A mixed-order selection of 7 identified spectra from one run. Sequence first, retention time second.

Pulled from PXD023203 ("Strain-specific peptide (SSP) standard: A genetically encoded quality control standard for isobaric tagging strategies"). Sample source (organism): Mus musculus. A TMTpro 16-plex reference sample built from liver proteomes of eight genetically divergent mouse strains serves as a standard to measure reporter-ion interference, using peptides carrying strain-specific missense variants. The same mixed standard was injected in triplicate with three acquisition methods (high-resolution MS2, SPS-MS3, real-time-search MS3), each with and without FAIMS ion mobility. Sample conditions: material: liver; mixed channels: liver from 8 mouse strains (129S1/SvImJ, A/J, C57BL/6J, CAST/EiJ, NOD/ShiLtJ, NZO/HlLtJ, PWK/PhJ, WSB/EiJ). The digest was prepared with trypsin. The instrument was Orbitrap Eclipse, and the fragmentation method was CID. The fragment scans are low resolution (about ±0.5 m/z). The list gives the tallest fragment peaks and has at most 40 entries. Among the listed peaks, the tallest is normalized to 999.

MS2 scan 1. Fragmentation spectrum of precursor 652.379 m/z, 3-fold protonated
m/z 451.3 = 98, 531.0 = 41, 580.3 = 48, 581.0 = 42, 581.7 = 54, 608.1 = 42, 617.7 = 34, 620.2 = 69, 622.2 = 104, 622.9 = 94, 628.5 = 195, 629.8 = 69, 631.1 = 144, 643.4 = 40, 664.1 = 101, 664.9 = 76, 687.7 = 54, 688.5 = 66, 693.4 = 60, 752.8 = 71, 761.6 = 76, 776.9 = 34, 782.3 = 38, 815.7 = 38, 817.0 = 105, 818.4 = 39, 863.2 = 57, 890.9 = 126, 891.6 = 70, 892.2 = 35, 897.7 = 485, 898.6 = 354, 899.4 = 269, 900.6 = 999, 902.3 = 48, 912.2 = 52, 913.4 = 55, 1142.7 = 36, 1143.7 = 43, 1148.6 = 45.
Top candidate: [TMTpro]-EFNSIK[TMTpro]PGAVER
Reliability: 0.99
Labelled peaks:
m/z 451.3 = 98 "?", 531.0 = 41 "?", 580.3 = 48 "?", 581.0 = 42 "?", 581.7 = 54 "?", 608.1 = 42 "?", 617.7 = 34 "?", 620.2 = 69 "?", 622.2 = 104 "y(9)-18^2+ or y(9)-17^2+", 622.9 = 94 "?", 628.5 = 195 "y(6)", 629.8 = 69 "?", 631.1 = 144 "y(9)^2+", 643.4 = 40 "?", 664.1 = 101 "?", 664.9 = 76 "?", 687.7 = 54 "?", 688.5 = 66 "?", 693.4 = 60 "?", 752.8 = 71 "?", 761.6 = 76 "y(11)^2+", 776.9 = 34 "b(9)^2+", 782.3 = 38 "b(4)", 815.7 = 38 "?", 817.0 = 105 "?", 818.4 = 39 "?", 863.2 = 57 "?", 890.9 = 126 "b(11)^2+", 891.6 = 70 "?", 892.2 = 35 "?", 897.7 = 485 "?", 898.6 = 354 "?", 899.4 = 269 "?", 900.6 = 999 "?", 902.3 = 48 "?", 912.2 = 52 "?", 913.4 = 55 "?", 1142.7 = 36 "?", 1143.7 = 43 "?", 1148.6 = 45 "?".
Retention time: 58.4 min

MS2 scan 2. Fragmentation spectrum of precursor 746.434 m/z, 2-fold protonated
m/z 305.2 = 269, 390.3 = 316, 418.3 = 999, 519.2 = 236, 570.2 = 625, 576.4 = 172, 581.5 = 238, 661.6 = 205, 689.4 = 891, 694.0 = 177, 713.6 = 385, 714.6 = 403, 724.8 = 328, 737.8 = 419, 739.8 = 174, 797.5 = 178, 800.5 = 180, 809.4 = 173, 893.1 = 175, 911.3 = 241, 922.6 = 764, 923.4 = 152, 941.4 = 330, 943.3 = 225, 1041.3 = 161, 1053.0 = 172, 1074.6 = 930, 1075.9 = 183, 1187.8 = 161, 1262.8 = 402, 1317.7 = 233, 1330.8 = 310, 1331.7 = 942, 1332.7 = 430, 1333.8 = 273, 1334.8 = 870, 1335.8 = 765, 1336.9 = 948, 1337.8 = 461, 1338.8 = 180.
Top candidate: [TMTpro]-IYNNIPANLR
Reliability: 0.99
Labelled peaks:
m/z 305.2 = 269 "?", 390.3 = 316 "a(1)", 418.3 = 999 "b(1)", 519.2 = 236 "?", 570.2 = 625 "y(5)", 576.4 = 172 "?", 581.5 = 238 "b(2)", 661.6 = 205 "?", 689.4 = 891 "?", 694.0 = 177 "?", 713.6 = 385 "?", 714.6 = 403 "?", 724.8 = 328 "?", 737.8 = 419 "?", 739.8 = 174 "?", 797.5 = 178 "y(7)", 800.5 = 180 "?", 809.4 = 173 "b(4)", 893.1 = 175 "?", 911.3 = 241 "y(8)", 922.6 = 764 "b(5)", 923.4 = 152 "b(5) iso1", 941.4 = 330 "?", 943.3 = 225 "?", 1041.3 = 161 "?", 1053.0 = 172 "?", 1074.6 = 930 "y(9)", 1075.9 = 183 "?", 1187.8 = 161 "b(8)-17", 1262.8 = 402 "?", 1317.7 = 233 "b(9)", 1330.8 = 310 "?", 1331.7 = 942 "?", 1332.7 = 430 "?", 1333.8 = 273 "?", 1334.8 = 870 "?", 1335.8 = 765 "?", 1336.9 = 948 "?", 1337.8 = 461 "?", 1338.8 = 180 "?".
Retention time: 76.0 min

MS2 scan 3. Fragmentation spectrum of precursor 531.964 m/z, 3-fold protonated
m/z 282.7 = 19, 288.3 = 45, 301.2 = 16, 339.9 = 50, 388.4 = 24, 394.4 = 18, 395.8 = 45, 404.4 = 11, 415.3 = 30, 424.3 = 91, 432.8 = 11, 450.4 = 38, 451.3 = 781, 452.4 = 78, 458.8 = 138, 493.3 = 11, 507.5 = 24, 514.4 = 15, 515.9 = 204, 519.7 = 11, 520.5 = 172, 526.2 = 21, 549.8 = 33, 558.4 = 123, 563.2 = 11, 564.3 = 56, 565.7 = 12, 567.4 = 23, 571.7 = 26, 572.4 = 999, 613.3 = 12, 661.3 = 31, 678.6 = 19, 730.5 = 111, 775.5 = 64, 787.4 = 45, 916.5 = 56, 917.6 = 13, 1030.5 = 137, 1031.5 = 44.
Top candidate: [TMTpro]-DFYGENIK[TMTpro]
Reliability: 0.99
Labelled peaks:
m/z 282.7 = 19 "?", 288.3 = 45 "?", 301.2 = 16 "?", 339.9 = 50 "y(3)^2+", 388.4 = 24 "?", 394.4 = 18 "?", 395.8 = 45 "?", 404.4 = 11 "?", 415.3 = 30 "?", 424.3 = 91 "?", 432.8 = 11 "?", 450.4 = 38 "?", 451.3 = 781 "y(1)", 452.4 = 78 "y(1) iso1", 458.8 = 138 "b(5)^2+", 493.3 = 11 "?", 507.5 = 24 "?", 514.4 = 15 "?", 515.9 = 204 "b(6)^2+", 519.7 = 11 "?", 520.5 = 172 "?", 526.2 = 21 "parent-18^3+", 549.8 = 33 "?", 558.4 = 123 "?", 563.2 = 11 "?", 564.3 = 56 "y(2)", 565.7 = 12 "?", 567.4 = 23 "b(2)", 571.7 = 26 "?", 572.4 = 999 "b(7)^2+", 613.3 = 12 "?", 661.3 = 31 "y(3)-17", 678.6 = 19 "?", 730.5 = 111 "b(3)", 775.5 = 64 "?", 787.4 = 45 "b(4)", 916.5 = 56 "b(5)", 917.6 = 13 "b(5) iso1", 1030.5 = 137 "b(6)", 1031.5 = 44 "b(6) iso1".
Retention time: 64.9 min

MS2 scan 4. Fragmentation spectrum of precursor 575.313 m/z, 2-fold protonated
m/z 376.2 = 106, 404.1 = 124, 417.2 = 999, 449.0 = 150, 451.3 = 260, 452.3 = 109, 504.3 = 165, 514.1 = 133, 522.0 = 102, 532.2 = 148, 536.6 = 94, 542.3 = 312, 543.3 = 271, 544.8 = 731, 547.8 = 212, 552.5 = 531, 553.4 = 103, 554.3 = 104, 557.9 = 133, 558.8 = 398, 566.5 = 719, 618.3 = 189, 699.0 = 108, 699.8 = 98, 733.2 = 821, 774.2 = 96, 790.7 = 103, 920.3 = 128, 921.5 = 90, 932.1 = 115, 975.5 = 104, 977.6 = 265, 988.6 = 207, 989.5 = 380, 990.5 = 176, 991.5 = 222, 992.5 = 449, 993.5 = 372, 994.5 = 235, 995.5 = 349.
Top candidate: [TMTpro]-ALEDGGQR
Reliability: 0.95
Labelled peaks:
m/z 376.2 = 106 "b(1)", 404.1 = 124 "?", 417.2 = 999 "y(4)", 449.0 = 150 "?", 451.3 = 260 "?", 452.3 = 109 "?", 504.3 = 165 "?", 514.1 = 133 "?", 522.0 = 102 "?", 532.2 = 148 "y(5)", 536.6 = 94 "?", 542.3 = 312 "?", 543.3 = 271 "?", 544.8 = 731 "?", 547.8 = 212 "?", 552.5 = 531 "?", 553.4 = 103 "?", 554.3 = 104 "?", 557.9 = 133 "?", 558.8 = 398 "?", 566.5 = 719 "parent-18^2+", 618.3 = 189 "b(3)", 699.0 = 108 "?", 699.8 = 98 "?", 733.2 = 821 "b(4)", 774.2 = 96 "y(7)", 790.7 = 103 "?", 920.3 = 128 "?", 921.5 = 90 "?", 932.1 = 115 "?", 975.5 = 104 "b(7)", 977.6 = 265 "?", 988.6 = 207 "?", 989.5 = 380 "?", 990.5 = 176 "?", 991.5 = 222 "?", 992.5 = 449 "?", 993.5 = 372 "?", 994.5 = 235 "?", 995.5 = 349 "?".
Retention time: 9.8 min

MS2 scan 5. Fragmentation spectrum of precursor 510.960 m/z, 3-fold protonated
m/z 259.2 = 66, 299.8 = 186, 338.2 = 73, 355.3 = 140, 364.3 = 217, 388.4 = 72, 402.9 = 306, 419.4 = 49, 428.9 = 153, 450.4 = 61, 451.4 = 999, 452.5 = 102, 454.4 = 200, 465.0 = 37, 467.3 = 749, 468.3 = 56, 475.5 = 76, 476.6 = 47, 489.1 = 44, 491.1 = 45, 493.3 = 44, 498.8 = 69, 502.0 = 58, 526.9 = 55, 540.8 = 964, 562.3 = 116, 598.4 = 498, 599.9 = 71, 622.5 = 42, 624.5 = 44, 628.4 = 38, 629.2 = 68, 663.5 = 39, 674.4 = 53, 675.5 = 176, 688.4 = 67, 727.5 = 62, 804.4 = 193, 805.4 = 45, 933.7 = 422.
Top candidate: [TMTpro]-QELEEFK[TMTpro]
Reliability: 0.99
Labelled peaks:
m/z 259.2 = 66 "?", 299.8 = 186 "y(2)^2+", 338.2 = 73 "?", 355.3 = 140 "?", 364.3 = 217 "y(3)^2+", 388.4 = 72 "?", 402.9 = 306 "b(4)^2+", 419.4 = 49 "?", 428.9 = 153 "y(4)^2+", 450.4 = 61 "?", 451.4 = 999 "y(1)", 452.5 = 102 "y(1) iso1", 454.4 = 200 "?", 465.0 = 37 "?", 467.3 = 749 "b(5)^2+", 468.3 = 56 "?", 475.5 = 76 "?", 476.6 = 47 "?", 489.1 = 44 "?", 491.1 = 45 "?", 493.3 = 44 "?", 498.8 = 69 "?", 502.0 = 58 "?", 526.9 = 55 "?", 540.8 = 964 "b(6)^2+", 562.3 = 116 "b(2)", 598.4 = 498 "y(2)", 599.9 = 71 "?", 622.5 = 42 "?", 624.5 = 44 "?", 628.4 = 38 "?", 629.2 = 68 "?", 663.5 = 39 "?", 674.4 = 53 "?", 675.5 = 176 "b(3)", 688.4 = 67 "?", 727.5 = 62 "y(3)", 804.4 = 193 "b(4)", 805.4 = 45 "b(4) iso1", 933.7 = 422 "b(5)".
Retention time: 66.1 min

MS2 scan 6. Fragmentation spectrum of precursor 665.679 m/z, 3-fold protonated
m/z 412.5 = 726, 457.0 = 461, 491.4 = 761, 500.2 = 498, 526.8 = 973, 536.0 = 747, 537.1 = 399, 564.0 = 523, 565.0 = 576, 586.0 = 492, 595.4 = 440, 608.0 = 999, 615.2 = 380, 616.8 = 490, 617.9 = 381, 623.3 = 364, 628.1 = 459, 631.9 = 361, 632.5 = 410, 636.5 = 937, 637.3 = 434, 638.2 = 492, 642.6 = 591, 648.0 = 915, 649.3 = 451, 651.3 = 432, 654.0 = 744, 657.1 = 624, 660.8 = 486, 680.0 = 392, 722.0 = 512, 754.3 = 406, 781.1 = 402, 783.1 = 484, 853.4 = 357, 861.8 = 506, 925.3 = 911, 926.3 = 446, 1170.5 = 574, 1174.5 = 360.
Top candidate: [TMTpro]-HALQSASAGSGSFTDVR
Reliability: 0.99
Labelled peaks:
m/z 412.5 = 726 "?", 457.0 = 461 "b(6)^2+", 491.4 = 761 "?", 500.2 = 498 "?", 526.8 = 973 "?", 536.0 = 747 "b(8)^2+", 537.1 = 399 "?", 564.0 = 523 "?", 565.0 = 576 "?", 586.0 = 492 "?", 595.4 = 440 "?", 608.0 = 999 "b(10)^2+", 615.2 = 380 "?", 616.8 = 490 "?", 617.9 = 381 "?", 623.3 = 364 "?", 628.1 = 459 "?", 631.9 = 361 "?", 632.5 = 410 "?", 636.5 = 937 "b(11)^2+", 637.3 = 434 "?", 638.2 = 492 "?", 642.6 = 591 "?", 648.0 = 915 "?", 649.3 = 451 "?", 651.3 = 432 "?", 654.0 = 744 "?", 657.1 = 624 "?", 660.8 = 486 "?", 680.0 = 392 "b(12)^2+", 722.0 = 512 "?", 754.3 = 406 "?", 781.1 = 402 "?", 783.1 = 484 "?", 853.4 = 357 "?", 861.8 = 506 "b(15)^2+", 925.3 = 911 "y(9)", 926.3 = 446 "y(9) iso1", 1170.5 = 574 "?", 1174.5 = 360 "?".
Retention time: 35.3 min

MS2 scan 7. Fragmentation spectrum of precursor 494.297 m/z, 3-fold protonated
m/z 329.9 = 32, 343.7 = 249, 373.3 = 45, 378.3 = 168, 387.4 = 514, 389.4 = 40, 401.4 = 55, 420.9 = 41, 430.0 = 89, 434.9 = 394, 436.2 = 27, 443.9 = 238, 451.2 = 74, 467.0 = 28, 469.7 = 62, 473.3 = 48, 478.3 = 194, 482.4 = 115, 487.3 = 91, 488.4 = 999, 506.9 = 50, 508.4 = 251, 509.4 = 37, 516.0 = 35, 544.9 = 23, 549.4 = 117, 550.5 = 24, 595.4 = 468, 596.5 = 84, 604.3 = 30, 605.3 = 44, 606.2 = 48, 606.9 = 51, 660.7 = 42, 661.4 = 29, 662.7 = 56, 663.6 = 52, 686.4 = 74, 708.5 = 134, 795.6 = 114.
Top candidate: [TMTpro]-MIHSLSGK[TMTpro]
Reliability: 0.99
Labelled peaks:
m/z 329.9 = 32 "?", 343.7 = 249 "b(3)^2+", 373.3 = 45 "?", 378.3 = 168 "b(4)-18^2+", 387.4 = 514 "b(4)^2+", 389.4 = 40 "?", 401.4 = 55 "?", 420.9 = 41 "?", 430.0 = 89 "?", 434.9 = 394 "b(5)-18^2+", 436.2 = 27 "?", 443.9 = 238 "b(5)^2+", 451.2 = 74 "y(1)", 467.0 = 28 "y(6)^2+", 469.7 = 62 "?", 473.3 = 48 "?", 478.3 = 194 "b(6)-18^2+", 482.4 = 115 "?", 487.3 = 91 "b(6)^2+", 488.4 = 999 "parent-18^3+", 506.9 = 50 "?", 508.4 = 251 "y(2)", 509.4 = 37 "y(2) iso1", 516.0 = 35 "b(7)^2+", 544.9 = 23 "?", 549.4 = 117 "b(2)", 550.5 = 24 "b(2) iso1", 595.4 = 468 "y(3)", 596.5 = 84 "y(3) iso1", 604.3 = 30 "?", 605.3 = 44 "?", 606.2 = 48 "?", 606.9 = 51 "?", 660.7 = 42 "?", 661.4 = 29 "?", 662.7 = 56 "?", 663.6 = 52 "?", 686.4 = 74 "b(3)", 708.5 = 134 "y(4)", 795.6 = 114 "y(5)".
Retention time: 49.2 min